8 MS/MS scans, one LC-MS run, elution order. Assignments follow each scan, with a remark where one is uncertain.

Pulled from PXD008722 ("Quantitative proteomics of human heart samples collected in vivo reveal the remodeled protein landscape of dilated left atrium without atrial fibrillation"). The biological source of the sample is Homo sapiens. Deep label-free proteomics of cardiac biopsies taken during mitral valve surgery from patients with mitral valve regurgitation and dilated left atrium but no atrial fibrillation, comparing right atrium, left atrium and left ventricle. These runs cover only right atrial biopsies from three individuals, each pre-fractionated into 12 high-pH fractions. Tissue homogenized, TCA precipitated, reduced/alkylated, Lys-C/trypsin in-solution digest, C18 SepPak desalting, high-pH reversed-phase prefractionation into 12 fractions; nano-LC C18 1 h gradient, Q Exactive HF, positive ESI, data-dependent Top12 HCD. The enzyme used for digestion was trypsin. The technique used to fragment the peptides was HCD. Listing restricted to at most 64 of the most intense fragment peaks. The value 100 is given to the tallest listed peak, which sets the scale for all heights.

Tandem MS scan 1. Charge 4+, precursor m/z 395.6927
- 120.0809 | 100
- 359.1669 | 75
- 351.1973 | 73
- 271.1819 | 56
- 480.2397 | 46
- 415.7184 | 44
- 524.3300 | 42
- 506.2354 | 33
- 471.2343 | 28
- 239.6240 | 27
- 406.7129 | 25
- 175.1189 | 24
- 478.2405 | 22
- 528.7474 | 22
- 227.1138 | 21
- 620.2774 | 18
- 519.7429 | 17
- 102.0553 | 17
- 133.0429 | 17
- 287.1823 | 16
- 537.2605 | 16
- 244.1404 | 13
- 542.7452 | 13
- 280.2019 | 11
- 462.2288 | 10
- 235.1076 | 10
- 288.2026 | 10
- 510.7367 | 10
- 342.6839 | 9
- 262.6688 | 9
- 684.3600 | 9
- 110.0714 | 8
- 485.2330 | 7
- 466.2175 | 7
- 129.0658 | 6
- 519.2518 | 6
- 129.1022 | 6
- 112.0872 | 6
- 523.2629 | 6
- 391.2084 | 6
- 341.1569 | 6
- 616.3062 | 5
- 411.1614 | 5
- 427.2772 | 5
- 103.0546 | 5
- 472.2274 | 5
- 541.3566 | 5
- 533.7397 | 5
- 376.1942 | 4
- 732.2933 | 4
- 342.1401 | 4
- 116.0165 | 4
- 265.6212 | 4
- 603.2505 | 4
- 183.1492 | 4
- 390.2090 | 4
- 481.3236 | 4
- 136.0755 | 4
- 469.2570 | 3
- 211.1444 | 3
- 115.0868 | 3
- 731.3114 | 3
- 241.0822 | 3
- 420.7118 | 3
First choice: SRDFNEEC[+57.0215]PRLR isolated at M+1 [0.99]
Molecular formula: C64H103N23O22S; Theoretical neutral mass: 1577.7369 Da; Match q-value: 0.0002; Protein's organism: Homo sapiens; Order taken from the database: S1-R2, P9-R10
Peak labels: 102.0553 imm. E | 112.0872 imm. R-NH3 | 120.0809 imm. F | 133.0429 imm. C(cam) | 175.1189 y1 | 227.1138 b2-NH3 | 244.1404 b2 | 262.6688 y4-NH3²⁺ | 271.1819 y4²⁺ | 288.2026 y2 | 341.1569 b3-H2O | 342.1401 b3-NH3 | 342.6839 y5-NH3²⁺ | 351.1973 y5²⁺ | 359.1669 b3 | 406.7129 y6-H2O²⁺ | 415.7184 y6²⁺ | 427.2772 y3-NH3 | 471.2343 y7-H2O²⁺ | 478.2405 a4 | 480.2397 y7²⁺ | 506.2354 b4 | 524.3300 y4-NH3 | 528.7474 y8-NH3²⁺ | 537.2605 y8²⁺ | 541.3566 y4 | 603.2505 b5-NH3 | 620.2774 b5 | 684.3600 y5-NH3 | 731.3114 b6-H2O | 732.2933 b6-NH3

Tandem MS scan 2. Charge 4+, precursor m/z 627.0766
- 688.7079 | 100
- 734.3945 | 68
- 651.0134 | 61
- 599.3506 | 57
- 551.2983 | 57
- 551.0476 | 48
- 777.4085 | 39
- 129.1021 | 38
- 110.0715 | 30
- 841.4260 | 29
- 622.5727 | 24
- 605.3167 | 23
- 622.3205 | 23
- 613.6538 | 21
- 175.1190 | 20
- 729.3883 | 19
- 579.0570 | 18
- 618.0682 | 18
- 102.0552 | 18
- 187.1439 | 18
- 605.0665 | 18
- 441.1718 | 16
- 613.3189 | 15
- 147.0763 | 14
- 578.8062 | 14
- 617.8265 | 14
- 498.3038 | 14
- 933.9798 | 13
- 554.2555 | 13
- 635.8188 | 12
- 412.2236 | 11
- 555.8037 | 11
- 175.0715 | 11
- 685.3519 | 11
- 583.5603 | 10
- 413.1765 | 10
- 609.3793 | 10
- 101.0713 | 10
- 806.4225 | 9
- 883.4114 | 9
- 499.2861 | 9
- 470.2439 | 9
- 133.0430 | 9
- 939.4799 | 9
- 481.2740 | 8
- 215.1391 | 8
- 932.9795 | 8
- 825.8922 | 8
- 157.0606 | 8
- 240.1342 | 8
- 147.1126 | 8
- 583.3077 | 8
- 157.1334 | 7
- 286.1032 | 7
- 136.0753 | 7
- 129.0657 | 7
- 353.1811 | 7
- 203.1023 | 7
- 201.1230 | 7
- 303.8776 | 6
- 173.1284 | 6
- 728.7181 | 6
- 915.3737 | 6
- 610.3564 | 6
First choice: SSEHLLRPSQVC[+57.0215]PQRPLSQER isolated at M+1 [0.99]
Molecular formula: C104H174N36O34S; Theoretical neutral mass: 2503.2714 Da; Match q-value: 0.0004; Protein's organism: Homo sapiens; Order taken from the database: P8-Q10, P13-R15, P16-E20
Peak labels: 101.0713 imm. Q | 102.0552 imm. E | 110.0715 imm. H | 133.0430 imm. C(cam) | 147.0763 a2 | 157.0606 b2-H2O | 173.1284 int(LS-CO) | 175.0715 b2 | 175.1190 y1 | 201.1230 int(LS) | 286.1032 b3-H2O | 412.2236 b7²⁺ | 413.1765 a4 | 441.1718 b4 | 551.0476 y18⁴⁺ | 551.2983 y18⁴⁺+i | 554.2555 b5 | 555.8037 y9²⁺ | 583.3077 y19⁴⁺ | 583.5603 y19⁴⁺+i | 605.0665 y20⁴⁺ | 605.3167 y20⁴⁺+i | 613.3189 y15³⁺ | 613.6538 y15³⁺+i | 617.8265 b11²⁺ | 622.3205 p-H2O⁴⁺ | 622.5727 p-NH3⁴⁺ | 635.8188 y10²⁺ | 651.0134 y16³⁺ | 685.3519 y11²⁺ | 688.7079 y17³⁺ | 729.3883 y6 | 734.3945 y18³⁺ | 806.4225 y20³⁺ | 841.4260 y14²⁺

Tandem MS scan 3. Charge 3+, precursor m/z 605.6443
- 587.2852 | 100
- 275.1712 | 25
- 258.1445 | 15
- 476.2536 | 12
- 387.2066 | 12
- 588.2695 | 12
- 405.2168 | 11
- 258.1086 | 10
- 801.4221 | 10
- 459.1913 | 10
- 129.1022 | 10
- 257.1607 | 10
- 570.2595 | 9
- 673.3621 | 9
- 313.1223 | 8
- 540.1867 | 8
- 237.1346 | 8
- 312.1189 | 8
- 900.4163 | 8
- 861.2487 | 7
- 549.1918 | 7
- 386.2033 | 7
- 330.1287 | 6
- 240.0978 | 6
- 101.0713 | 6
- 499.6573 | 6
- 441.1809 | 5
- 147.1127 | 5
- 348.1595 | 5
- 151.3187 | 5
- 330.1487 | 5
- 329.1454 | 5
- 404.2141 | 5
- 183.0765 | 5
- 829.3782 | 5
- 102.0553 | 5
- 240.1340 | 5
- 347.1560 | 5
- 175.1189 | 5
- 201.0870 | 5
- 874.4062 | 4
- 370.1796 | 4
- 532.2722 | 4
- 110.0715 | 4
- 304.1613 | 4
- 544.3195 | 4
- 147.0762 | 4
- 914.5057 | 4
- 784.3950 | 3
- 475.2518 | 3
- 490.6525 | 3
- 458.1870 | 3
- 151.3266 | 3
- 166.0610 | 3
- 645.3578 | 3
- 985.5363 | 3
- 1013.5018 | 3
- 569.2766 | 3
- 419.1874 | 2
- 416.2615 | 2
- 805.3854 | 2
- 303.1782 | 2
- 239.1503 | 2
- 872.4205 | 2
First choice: QRGQETEALQEQLQR isolated at M+1 [0.90]
Molecular formula: C73H124N26O28; Theoretical neutral mass: 1812.9078 Da; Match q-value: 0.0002; Protein's organism: Homo sapiens; Order taken from the database: Q1-E7
Peak labels: 101.0713 a1 | 102.0553 imm. E | 175.1189 y1 | 303.1782 y2 | 416.2615 y3 | 544.3195 y4 | 673.3621 y5 | 784.3950 y6-NH3 | 801.4221 y6 | 829.3782 b7 | 872.4205 a8 | 900.4163 b8 | 914.5057 y7 | 985.5363 y8 | 1013.5018 b9

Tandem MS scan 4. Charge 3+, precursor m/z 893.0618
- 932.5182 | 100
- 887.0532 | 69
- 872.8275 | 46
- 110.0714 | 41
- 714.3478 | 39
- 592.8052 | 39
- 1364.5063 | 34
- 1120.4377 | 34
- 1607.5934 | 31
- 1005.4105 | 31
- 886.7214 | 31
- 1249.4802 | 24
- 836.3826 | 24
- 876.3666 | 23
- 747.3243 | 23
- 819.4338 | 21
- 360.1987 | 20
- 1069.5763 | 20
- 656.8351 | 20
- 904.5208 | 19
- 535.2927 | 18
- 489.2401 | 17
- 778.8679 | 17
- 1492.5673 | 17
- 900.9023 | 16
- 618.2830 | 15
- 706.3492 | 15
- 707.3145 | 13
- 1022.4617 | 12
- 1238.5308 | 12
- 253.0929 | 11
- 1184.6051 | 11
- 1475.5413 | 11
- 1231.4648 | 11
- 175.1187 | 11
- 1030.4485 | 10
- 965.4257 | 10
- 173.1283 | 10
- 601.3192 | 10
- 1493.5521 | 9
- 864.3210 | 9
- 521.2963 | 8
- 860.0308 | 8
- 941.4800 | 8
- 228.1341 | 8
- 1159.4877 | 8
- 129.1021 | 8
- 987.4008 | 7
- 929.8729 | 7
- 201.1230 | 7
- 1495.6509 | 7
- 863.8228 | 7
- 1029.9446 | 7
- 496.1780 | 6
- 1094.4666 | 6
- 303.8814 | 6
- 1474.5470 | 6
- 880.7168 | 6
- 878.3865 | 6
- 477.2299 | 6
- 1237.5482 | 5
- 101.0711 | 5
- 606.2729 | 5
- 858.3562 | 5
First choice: VTSFRDLIHDQDEDEEEEEGQR isolated at M+1 [0.99]
Molecular formula: C109H166N32O47; Theoretical neutral mass: 2675.1583 Da; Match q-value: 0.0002; Protein's organism: Homo sapiens; Order taken from the database: V1-T2, S3-D6, G20-Q21
Peak labels: 101.0711 imm. Q | 110.0714 imm. H | 173.1283 a2 | 175.1187 y1 | 201.1230 b2 | 253.0929 int(HD) | 360.1987 y3 | 489.2401 y4 | 496.1780 int(HDQD) | 535.2927 b9²⁺ | 592.8052 b10²⁺ | 618.2830 y5 | 656.8351 b11²⁺ | 706.3492 b6 | 714.3478 b12²⁺ | 747.3243 y6 | 778.8679 b13²⁺ | 819.4338 b7 | 836.3826 b14²⁺ | 858.3562 y7-H2O | 863.8228 y14-H2O²⁺ | 864.3210 y14-NH3²⁺ | 872.8275 y14²⁺ | 876.3666 y7 | 886.7214 p-H2O³⁺ | 887.0532 p-NH3³⁺ | 900.9023 b15²⁺ | 904.5208 a8 | 932.5182 b8 | 965.4257 b16²⁺ | 987.4008 y8-H2O | 1005.4105 y8 | 1029.9446 b17²⁺ | 1030.4485 b17²⁺+i | 1069.5763 b9 | 1094.4666 b18²⁺ | 1120.4377 y9 | 1184.6051 b10 | 1231.4648 y10-H2O | 1238.5308 y20²⁺ | 1249.4802 y10 | 1364.5063 y11 | 1474.5470 y12-H2O | 1475.5413 y12-NH3 | 1492.5673 y12 | 1607.5934 y13

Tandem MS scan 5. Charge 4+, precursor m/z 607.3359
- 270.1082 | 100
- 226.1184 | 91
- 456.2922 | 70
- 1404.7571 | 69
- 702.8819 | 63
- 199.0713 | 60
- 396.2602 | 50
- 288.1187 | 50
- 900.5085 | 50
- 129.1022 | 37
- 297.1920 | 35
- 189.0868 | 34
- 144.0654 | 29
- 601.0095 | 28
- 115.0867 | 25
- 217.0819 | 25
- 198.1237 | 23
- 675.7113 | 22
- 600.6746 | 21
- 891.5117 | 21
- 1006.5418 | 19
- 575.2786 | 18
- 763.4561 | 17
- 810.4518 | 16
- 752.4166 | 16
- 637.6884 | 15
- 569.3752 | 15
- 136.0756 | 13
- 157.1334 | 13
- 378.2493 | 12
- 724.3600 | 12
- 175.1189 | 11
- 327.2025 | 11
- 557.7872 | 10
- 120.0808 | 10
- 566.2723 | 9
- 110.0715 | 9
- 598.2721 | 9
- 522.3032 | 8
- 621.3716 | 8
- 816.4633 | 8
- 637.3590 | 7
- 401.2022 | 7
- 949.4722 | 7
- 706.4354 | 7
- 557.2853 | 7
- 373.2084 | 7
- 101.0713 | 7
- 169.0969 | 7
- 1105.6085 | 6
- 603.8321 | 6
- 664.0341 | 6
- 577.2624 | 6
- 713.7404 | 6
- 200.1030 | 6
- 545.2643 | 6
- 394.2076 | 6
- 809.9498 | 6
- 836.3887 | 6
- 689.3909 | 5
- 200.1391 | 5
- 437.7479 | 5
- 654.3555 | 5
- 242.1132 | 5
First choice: DTAIPQPAKVPTTVDQGHIPLAR isolated at M+1 [0.99]
Molecular formula: C107H177N31O33; Theoretical neutral mass: 2424.3125 Da; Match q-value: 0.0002; Protein's organism: Homo sapiens; Order taken from the database: D1-T2, P5-Q6, P7-A8, P20-A22
Peak labels: 101.0713 imm. Q | 110.0715 imm. H | 169.0969 int(PA) | 175.1189 y1 | 189.0868 a2 | 198.1237 int(PQ-CO) | 199.0713 b2-H2O | 200.1391 int(AK) | 217.0819 b2 | 226.1184 int(PQ) | 270.1082 b3-H2O | 288.1187 b3 | 297.1920 int(PAK) | 373.2084 a4 | 394.2076 int(PQPA) | 396.2602 int(PAKV) | 401.2022 b4 | 437.7479 y8-NH3²⁺ | 456.2922 y4 | 522.3032 int(PQPAK) | 569.3752 y5 | 600.6746 y17³⁺ | 601.0095 y17³⁺+i | 603.8321 y11²⁺ | 621.3716 int(PQPAKV) | 654.3555 y12²⁺ | 675.7113 y19³⁺ | 702.8819 y13²⁺ | 706.4354 y6 | 752.4166 y14²⁺ | 763.4561 y7 | 816.4633 y15²⁺ | 891.5117 y8 | 900.5085 y17²⁺ | 1006.5418 y9 | 1105.6085 y10 | 1404.7571 y13

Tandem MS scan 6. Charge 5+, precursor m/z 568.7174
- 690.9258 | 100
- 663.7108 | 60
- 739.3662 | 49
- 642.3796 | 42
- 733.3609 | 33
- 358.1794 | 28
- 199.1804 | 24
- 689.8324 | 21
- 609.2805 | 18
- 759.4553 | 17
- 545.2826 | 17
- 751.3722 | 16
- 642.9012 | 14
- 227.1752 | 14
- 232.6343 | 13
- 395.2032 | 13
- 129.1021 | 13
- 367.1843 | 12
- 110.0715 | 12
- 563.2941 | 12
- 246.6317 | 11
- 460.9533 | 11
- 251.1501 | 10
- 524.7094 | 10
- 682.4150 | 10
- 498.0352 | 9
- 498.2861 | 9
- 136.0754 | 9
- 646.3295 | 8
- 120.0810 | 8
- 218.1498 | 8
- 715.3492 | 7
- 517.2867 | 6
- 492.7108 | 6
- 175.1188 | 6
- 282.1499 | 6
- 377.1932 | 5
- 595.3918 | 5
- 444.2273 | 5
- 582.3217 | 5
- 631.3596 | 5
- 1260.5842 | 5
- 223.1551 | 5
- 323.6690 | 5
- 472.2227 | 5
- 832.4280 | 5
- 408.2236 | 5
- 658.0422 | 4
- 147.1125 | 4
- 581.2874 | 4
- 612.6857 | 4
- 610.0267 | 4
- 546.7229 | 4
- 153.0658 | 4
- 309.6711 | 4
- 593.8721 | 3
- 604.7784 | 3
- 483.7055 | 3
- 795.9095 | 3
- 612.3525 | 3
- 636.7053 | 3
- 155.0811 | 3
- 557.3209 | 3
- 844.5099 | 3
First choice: HLGSPATSVPGM[+15.9949]GLHPPGPPLARPILPR isolated at M+1 [0.70]; or HLGSPATSVP[+15.9949]GMGLHPPGPPLARPILPR isolated at M+1 [0.30]
Protein's organism: Homo sapiens
Peak labels (first sequence): 110.0715 imm. H | 155.0811 int(PG) | 175.1188 y1 | 199.1804 int(IL-CO) | 223.1551 a2 | 227.1752 int(IL) | 246.6317 b5²⁺ | 251.1501 b2 | 282.1499 b6²⁺ | 323.6690 b7-H2O²⁺ | 367.1843 b8-H2O²⁺ | 377.1932 b4-H2O | 395.2032 b4 | 460.9533 y13³⁺ | 472.2227 int(PGM[+15.9949]GL) | 545.2826 b6-H2O | 563.2941 b6 | 593.8721 y11²⁺ | 595.3918 y5 | 609.2805 int(PGM[+15.9949]GLH) | 612.3525 y17³⁺ | 612.6857 y17³⁺+i | 631.3596 y18³⁺ | 646.3295 b7-H2O | 663.7108 y19³⁺ | 682.4150 y13-NH3²⁺ | 690.9258 y13²⁺ | 733.3609 b8-H2O | 751.3722 b8 | 759.4553 y14²⁺ | 832.4280 b9-H2O | 844.5099 y16²⁺

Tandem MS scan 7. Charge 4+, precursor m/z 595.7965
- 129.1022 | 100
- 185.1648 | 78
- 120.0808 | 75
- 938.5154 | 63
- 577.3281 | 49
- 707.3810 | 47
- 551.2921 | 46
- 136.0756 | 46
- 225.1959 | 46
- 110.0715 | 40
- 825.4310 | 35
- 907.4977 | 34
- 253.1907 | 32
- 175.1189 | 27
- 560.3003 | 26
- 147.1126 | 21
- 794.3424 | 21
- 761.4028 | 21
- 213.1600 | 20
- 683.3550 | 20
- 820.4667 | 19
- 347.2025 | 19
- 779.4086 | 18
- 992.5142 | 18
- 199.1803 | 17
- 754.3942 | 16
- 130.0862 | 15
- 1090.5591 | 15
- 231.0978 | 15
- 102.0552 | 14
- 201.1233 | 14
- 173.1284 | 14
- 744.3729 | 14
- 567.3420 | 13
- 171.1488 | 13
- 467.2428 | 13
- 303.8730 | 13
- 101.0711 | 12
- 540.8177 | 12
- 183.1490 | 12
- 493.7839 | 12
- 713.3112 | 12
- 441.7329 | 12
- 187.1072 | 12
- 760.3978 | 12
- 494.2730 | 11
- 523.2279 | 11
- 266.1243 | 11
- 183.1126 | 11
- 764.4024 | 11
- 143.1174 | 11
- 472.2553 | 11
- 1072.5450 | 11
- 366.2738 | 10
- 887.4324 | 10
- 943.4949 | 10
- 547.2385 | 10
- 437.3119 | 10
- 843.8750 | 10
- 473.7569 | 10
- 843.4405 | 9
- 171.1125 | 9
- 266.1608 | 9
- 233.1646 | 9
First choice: LVDSKNFDDYM[+15.9949]KSLGVGFATR isolated at M+1 [0.85]
Molecular formula: C105H163N27O34S; Theoretical neutral mass: 2378.1576 Da; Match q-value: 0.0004; Protein's organism: Homo sapiens; Order taken from the database: L1-V2, D3-K12, G15-V16, A19-T20
Peak labels: 120.0808 imm. F | 136.0756 imm. Y | 175.1189 y1 | 185.1648 a2 | 213.1600 b2 | 347.2025 y3 | 494.2730 y4 | 551.2921 y5 | 707.3810 y7 | 820.4667 y8 | 907.4977 y9

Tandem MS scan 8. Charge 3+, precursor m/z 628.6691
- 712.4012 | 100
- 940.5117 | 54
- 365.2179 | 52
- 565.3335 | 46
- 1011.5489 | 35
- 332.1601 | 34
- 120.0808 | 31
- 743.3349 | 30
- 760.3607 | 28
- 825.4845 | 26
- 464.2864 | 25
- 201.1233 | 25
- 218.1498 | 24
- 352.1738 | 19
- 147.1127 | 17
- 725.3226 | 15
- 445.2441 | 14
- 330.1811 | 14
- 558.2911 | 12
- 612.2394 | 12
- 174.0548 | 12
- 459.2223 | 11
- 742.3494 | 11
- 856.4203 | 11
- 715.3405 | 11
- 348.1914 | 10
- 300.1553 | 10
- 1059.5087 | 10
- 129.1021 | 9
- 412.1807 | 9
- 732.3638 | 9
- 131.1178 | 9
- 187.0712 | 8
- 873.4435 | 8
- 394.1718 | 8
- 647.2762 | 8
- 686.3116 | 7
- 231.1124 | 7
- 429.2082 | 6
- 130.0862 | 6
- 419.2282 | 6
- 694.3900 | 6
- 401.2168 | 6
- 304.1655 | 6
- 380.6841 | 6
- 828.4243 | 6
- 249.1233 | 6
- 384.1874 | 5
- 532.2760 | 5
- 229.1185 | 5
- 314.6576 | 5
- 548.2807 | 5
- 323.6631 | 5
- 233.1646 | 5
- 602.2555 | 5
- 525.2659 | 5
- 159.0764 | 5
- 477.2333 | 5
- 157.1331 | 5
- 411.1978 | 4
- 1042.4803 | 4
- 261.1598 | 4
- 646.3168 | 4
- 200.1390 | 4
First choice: LW[+31.9898]ISNGGLADIFTVFAK [0.90]
Molecular formula: C89H134N20O25; Theoretical neutral mass: 1882.9829 Da; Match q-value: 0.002; Protein's organism: Homo sapiens; Order taken from the database: L1-W2
Peak labels: 120.0808 imm. F | 129.1021 y1-H2O | 130.0862 y1-NH3 | 147.1127 y1 | 159.0764 int(AD-CO) | 187.0712 int(AD) | 200.1390 y2-H2O | 201.1233 y2-NH3 | 218.1498 y2 | 229.1185 int(DI) | 231.1124 int(FT-H2O) | 233.1646 int(IF-CO) | 249.1233 int(FT) | 261.1598 int(IF) | 300.1553 int(LAD) | 304.1655 a2 | 332.1601 b2 | 348.1914 y3-NH3 | 365.2179 y3 | 419.2282 int(TVFA) | 445.2441 b3 | 464.2864 y4 | 477.2333 int(DIFT) | 532.2760 b4 | 565.3335 y5 | 646.3168 b5 | 686.3116 b6-NH3 | 694.3900 y6-H2O | 712.4012 y6 | 732.3638 a7 | 742.3494 b7-H2O | 743.3349 b7-NH3 | 760.3607 b7 | 825.4845 y7 | 856.4203 b8-NH3 | 873.4435 b8 | 940.5117 y8 | 1011.5489 y9 | 1042.4803 b10-NH3 | 1059.5087 b10